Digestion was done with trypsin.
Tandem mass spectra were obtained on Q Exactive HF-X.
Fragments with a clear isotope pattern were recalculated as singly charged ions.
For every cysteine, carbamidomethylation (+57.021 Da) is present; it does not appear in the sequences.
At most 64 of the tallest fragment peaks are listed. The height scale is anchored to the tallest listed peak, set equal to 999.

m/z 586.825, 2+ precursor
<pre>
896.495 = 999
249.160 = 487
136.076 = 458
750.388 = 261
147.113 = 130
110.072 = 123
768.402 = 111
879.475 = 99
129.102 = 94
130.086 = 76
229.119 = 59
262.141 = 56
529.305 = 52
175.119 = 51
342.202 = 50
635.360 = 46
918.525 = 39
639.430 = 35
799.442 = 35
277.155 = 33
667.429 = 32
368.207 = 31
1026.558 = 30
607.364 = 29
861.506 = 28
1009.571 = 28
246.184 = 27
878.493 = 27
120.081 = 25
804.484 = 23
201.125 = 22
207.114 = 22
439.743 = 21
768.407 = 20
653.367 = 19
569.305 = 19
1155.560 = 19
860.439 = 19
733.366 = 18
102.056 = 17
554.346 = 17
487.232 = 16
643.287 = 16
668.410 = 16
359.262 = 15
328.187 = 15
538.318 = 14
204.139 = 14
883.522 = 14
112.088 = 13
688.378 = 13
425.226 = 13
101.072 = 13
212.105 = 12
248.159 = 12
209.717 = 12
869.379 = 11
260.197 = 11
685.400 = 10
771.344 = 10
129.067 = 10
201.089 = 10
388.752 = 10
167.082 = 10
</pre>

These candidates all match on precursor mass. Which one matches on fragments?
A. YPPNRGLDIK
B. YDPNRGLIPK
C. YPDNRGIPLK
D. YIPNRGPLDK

D (YIPNRGPLDK). For the b and y ions, the match counts are 3 for A, 2 for B, 3 for C and 7 for D.

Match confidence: high, 99%
Annotation: 147.113 [y1], 262.141 [y2], 685.400 [y6], 799.442 [y7], 896.495 [y8], 1009.571 [y9], 277.155 [b2], 129.102 [y1-H2O], 130.086 [y1-NH3], 879.475 [y8-NH3], 439.743 [y8-H2O^2], 249.160 [a2], 201.125 [LD-CO internal], 212.105 [PN internal], 229.119 [LD internal], 368.207 [PNR internal], 425.226 [PNRG internal], 635.360 [PNRGPL internal], 112.088 [imm. R-NH3], 136.076 [imm. Y]